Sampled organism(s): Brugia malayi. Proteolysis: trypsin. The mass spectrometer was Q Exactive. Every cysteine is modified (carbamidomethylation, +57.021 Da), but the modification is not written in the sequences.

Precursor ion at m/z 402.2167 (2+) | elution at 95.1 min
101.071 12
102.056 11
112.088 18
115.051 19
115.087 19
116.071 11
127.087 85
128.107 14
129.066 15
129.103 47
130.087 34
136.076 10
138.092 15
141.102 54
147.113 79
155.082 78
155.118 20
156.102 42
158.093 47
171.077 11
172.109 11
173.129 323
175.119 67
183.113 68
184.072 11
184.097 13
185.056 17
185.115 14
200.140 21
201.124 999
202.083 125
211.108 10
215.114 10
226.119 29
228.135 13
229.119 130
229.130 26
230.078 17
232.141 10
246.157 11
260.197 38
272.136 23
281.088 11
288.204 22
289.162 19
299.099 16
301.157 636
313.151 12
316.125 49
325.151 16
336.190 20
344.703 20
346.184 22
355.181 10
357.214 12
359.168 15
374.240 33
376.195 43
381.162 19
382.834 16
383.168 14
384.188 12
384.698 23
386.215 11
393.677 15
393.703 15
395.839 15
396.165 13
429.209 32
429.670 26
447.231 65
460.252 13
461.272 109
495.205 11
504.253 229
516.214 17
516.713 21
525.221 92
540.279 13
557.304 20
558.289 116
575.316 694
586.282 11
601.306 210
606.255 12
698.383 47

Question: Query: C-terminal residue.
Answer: K (lysine).

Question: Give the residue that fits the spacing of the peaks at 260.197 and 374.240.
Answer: Gap of 114.043 observed, consistent with residue mass 114.043 for asparagine (N).

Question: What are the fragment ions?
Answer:
- 147.113: y1 +K
- 260.197: y2 +I
- 374.240: y3 +N
- 461.272: y4 +S
- 575.316: y5 +N
- 344.703: y6^2+ +L
- 229.119: b2 +DL
- 129.103: y1-H2O
- 130.087: y1-NH3
- 357.214: y3-NH3
- 557.304: y5-H2O
- 558.289: y5-NH3
- 336.190: y6-NH3^2+
- 211.108: b2-H2O
- 325.151: b3-H2O
- 201.124: a2
- 393.703: precursor-NH3^2+
- 184.072: int NS-H2O
- 200.140: int LN-CO
- 202.083: int NS
- 228.135: int LN
- 316.125: int NSN
- 429.209: int LNSN

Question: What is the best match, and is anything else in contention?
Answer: DLNSNIK
Certainty: very high, 99%
Probably co-isolated: SLPGASGGR, charge 2, m/z 401.21; its peaks: y1 175.119, y2 232.141, y3 289.162, y4 376.195, y5 447.231, y6 504.253, y7 601.306